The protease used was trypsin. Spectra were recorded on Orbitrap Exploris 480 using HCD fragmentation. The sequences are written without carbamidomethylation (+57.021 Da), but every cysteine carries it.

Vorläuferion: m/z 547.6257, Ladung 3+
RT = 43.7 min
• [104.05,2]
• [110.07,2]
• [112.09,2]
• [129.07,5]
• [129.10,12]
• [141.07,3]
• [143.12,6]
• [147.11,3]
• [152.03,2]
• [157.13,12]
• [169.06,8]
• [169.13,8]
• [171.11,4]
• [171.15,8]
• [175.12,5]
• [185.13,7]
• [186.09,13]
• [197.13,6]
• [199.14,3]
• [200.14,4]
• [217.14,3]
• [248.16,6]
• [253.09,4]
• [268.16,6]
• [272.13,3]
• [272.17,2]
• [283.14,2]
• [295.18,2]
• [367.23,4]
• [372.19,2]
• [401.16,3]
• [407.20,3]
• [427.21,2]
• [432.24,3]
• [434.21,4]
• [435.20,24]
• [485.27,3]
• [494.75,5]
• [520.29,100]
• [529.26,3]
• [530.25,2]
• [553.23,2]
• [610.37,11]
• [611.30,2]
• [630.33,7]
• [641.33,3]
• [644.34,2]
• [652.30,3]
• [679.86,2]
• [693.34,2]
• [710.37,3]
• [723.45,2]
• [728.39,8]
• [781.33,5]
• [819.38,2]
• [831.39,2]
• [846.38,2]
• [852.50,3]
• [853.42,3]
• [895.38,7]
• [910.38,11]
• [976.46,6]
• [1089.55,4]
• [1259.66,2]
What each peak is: 147.11 is y1, 248.16 is y2, 976.46 is y9, 1089.55 is y10, 1259.66 is y12, 630.33 is y12²⁺, 679.86 is y13²⁺, 728.39 is y14²⁺, 186.09 is b2, 283.14 is b3, 129.10 is y1-H2O, 169.06 is b2-NH3
ID: GQPVAVIGQEKGNDTK
Probability correct: 90%
Also possible: none found
Intensity explained: 19% | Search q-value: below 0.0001